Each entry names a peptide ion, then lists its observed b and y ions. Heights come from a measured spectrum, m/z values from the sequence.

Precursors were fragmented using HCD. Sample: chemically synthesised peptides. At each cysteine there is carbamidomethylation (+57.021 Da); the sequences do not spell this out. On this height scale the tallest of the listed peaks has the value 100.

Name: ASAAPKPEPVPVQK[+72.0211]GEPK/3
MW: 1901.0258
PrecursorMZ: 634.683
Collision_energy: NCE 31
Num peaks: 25
147.113 100 y1
159.076 11 b2
187.108 3 y3 2+
230.114 44 b3
244.166 26 y2
301.151 26 b4
376.701 1 b8 2+
425.227 11 b9 2+
429.240 6 y7 2+
474.761 3 b10 2+
477.766 34 y8 2+
523.287 5 b11 2+
575.827 3 y10 2+
630.346 8 y5
752.394 25 b8
758.404 18 y6
801.448 3 y14 2+
849.446 1 b9
857.473 11 y7
872.486 2 y16 2+
948.515 21 b10
954.525 62 y8
1053.594 2 y9
1376.742 1 y12
1472.811 1 b14

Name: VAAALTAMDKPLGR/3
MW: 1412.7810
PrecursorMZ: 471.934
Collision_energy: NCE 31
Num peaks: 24
171.113 100 b2
175.119 73 y1
232.140 8 y2
242.150 16 b3
345.224 4 y3
408.723 6 y7 2+
442.277 23 y4
444.242 20 y8 2+
486.763 2 b10 2+
494.766 22 y9 2+
551.308 54 y10 2+
570.372 13 y5
586.826 18 y11 2+
622.345 40 y12 2+
657.864 26 y13 2+
685.399 31 y6
729.396 1 b8
816.440 17 y7
844.423 3 b9
887.477 12 y8
972.518 1 b10
988.524 26 y9
1101.609 1 y10
1172.646 8 y11

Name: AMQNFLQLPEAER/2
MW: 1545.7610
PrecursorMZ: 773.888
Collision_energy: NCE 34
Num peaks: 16
175.119 32 y1
203.085 11 b2
304.162 4 y2
331.143 9 b3
375.199 21 y3
445.186 9 b4
504.241 4 y4
592.255 12 b5
601.294 100 y5
705.339 2 b6
714.378 53 y6
842.437 64 y7
955.521 79 y8
1102.589 48 y9
1216.632 46 y10
1344.691 9 y11

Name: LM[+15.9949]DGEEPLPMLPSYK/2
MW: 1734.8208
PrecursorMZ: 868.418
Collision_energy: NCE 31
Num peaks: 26
147.113 12 y1
261.127 28 b2
310.176 10 y2
376.154 15 b3
397.208 11 y3
418.223 2 y7 2+
433.175 5 b4
494.261 100 y4
562.218 11 b5
607.345 13 y5
691.260 8 b6
738.385 4 y6
811.876 1 y14 2+
835.438 59 y7
901.397 7 b8
948.522 3 y8
998.450 1 b9
1045.575 58 y9
1129.490 2 b10
1174.618 10 y10
1242.574 5 b11
1303.660 1 y11
1339.627 1 b12
1360.682 6 y12
1475.709 9 y13
1589.723 1 b14

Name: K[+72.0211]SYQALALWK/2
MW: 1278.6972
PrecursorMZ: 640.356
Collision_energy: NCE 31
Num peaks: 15
147.113 76 y1
288.155 60 b2
333.192 100 y2
415.250 9 y7 2+
446.276 28 y3
451.219 59 b3
517.313 51 y4
579.277 6 b4
630.397 23 y5
701.434 60 y6
763.398 5 b6
829.493 25 y7
834.436 10 b7
992.556 80 y8
1079.588 54 y9

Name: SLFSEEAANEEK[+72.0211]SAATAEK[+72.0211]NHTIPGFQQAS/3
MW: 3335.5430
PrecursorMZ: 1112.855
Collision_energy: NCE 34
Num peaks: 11
106.050 6 y1
177.087 8 y2
201.123 30 b2
305.146 9 y3
348.192 10 b3
435.224 5 b4
734.347 100 y7
764.346 11 b7
835.383 6 b8
1065.527 6 y19 2+
1078.469 9 b10

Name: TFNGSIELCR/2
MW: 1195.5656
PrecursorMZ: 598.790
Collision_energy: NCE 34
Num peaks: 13
175.119 18 y1
249.123 22 b2
335.150 8 y2
345.684 1 y5 2+
363.166 3 b3
420.188 2 b4
448.234 17 y3
577.276 31 y4
690.360 27 y5
749.346 1 b7
777.392 18 y6
834.414 51 y7
948.457 100 y8

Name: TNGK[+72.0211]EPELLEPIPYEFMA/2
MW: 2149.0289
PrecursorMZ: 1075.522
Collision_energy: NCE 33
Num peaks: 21
216.098 11 b2
221.095 44 y2
273.119 16 b3
368.164 9 y3
473.235 28 b4
497.206 7 y4
527.774 3 b9 2+
602.278 49 b5
660.270 3 y5
697.364 3 b12 2+
699.331 7 b6
757.323 100 y6
828.373 16 b7
870.407 5 y7
941.457 38 b8
967.459 14 y8
1054.542 37 b9
1096.502 2 y9
1183.584 53 b10
1280.637 6 b11
1393.721 32 b12

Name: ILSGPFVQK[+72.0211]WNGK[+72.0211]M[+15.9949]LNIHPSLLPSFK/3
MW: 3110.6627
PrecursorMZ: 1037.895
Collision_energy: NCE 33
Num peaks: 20
147.113 13 y1
227.175 17 b2
294.181 15 y2
314.207 4 b3
381.213 7 y3
478.266 100 y4
591.350 14 y5
615.350 7 b6
885.485 10 y15 2+
888.519 99 y8
942.506 8 y16 2+
1025.578 30 y9
1035.546 23 y17 2+
1135.604 17 y18 2+
1138.662 7 y10
1252.705 13 y11
1365.789 9 y12
1399.737 7 b12
1399.739 7 y23 2+
1512.824 13 y13

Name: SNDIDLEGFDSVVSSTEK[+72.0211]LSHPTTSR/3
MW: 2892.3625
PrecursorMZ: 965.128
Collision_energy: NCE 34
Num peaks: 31
175.119 29 y1
202.082 31 b2
262.151 5 y2
317.109 100 b3
363.199 7 y3
430.193 9 b4
464.246 5 y4
545.220 18 b5
549.799 5 y9 2+
561.299 97 y5
658.304 6 b6
698.358 29 y6
751.876 12 y13 2+
785.390 50 y7
801.410 18 y14 2+
894.460 13 y16 2+
898.474 29 y8
951.974 14 y17 2+
1025.508 5 y18 2+
1054.019 18 y19 2+
1054.997 9 b19 2+
1098.590 19 y9
1118.540 14 y20 2+
1227.633 16 y10
1232.596 8 y22 2+
1328.680 24 y11
1346.651 5 y24 2+
1415.713 25 y12
1502.745 70 y13
1601.813 32 y14
1700.881 5 y15